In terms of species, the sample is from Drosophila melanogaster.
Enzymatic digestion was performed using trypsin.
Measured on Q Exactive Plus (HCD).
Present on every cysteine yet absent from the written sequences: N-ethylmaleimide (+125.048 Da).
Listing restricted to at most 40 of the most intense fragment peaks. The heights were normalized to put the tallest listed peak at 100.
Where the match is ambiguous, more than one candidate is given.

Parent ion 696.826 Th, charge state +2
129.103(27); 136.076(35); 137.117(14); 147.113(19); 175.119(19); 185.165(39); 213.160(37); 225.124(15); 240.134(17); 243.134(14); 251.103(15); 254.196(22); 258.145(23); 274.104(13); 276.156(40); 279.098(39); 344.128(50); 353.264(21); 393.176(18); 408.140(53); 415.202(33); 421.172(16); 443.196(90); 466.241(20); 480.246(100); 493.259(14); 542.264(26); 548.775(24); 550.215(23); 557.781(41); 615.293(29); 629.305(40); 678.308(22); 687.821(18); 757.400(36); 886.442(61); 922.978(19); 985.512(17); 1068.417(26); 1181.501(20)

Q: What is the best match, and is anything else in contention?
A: YDEVEKYYQR
Match probability: 99%

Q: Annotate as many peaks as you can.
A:
m/z 136.076: immonium Y
m/z 175.119: y1
m/z 251.103: a2
m/z 279.098: b2
m/z 408.140: b3
m/z 466.241: y3
m/z 493.259: y7++
m/z 548.775: y8-H2O++
m/z 557.781: y8++
m/z 615.293: y9++
m/z 629.305: y4
m/z 687.821: parent-H2O++
m/z 757.400: y5
m/z 886.442: y6
m/z 985.512: y7

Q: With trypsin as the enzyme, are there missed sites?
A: 1, on the C-terminal side of K6.

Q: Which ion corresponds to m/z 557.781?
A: At m/z 557.781 the ion is y8++, which denotes the last 8 residues (EVEKYYQR), charge 2+.

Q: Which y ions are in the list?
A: y1, y3, y4, y5, y6, y7, y8 and y9.

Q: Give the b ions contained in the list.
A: b2 and b3.